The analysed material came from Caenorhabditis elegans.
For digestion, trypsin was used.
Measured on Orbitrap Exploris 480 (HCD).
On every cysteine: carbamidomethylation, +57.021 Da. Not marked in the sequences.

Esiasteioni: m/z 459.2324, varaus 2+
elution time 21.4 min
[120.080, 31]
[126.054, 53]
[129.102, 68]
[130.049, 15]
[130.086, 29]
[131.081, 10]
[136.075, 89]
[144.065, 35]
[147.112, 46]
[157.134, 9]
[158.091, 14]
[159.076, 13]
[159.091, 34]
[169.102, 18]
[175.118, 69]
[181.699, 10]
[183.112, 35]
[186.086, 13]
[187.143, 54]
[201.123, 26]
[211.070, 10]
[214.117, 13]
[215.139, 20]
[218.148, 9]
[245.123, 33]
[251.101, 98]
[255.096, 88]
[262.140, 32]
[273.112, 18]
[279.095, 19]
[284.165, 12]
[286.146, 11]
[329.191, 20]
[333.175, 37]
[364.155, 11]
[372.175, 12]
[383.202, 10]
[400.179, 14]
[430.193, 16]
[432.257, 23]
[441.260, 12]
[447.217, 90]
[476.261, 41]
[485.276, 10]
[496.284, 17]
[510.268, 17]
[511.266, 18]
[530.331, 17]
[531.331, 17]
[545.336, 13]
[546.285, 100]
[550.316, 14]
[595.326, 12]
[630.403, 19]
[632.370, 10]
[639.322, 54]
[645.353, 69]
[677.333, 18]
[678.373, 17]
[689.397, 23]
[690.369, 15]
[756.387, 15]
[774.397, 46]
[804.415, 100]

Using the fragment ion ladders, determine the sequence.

The 2+ precursor ion, m/z 459.2324, has neutral mass 916.450 Da.

From a start of water plus a proton (19.018), the y ions read from the C-terminal end:
y1 147.112: +128.094 = K
y2 262.140: +115.028 = D
y3 333.175: +71.035 = A
y4 447.217: +114.042 = N
y5 546.285: +99.068 = V
y6 645.353: +99.068 = V
y7 774.397: +129.044 = E
The last y ion falls 143.06 short of MH+, which corresponds to T with the terminal +42.01

b series, reading in from the N-terminus, initial value a proton (1.007):
b1 144.065: +143.058 = T with the terminal +42.01
b3 372.175: +228.110 = a gap that could be D + L/I, or E + V, or M + P

The peptide in the match is (+42.01)-TEVVNADK, at 916.450 Da by calculation.

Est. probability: 99%
Interpreted peaks:
129.102  y1-H2O
130.086  y1-NH3
144.065  b1
147.112  y1
255.096  b2-H2O
262.140  y2
333.175  y3
372.175  b3
400.179  int(VNAD)
430.193  y4-NH3
447.217  y4
546.285  y5
645.353  y6
756.387  y7-H2O
774.397  y7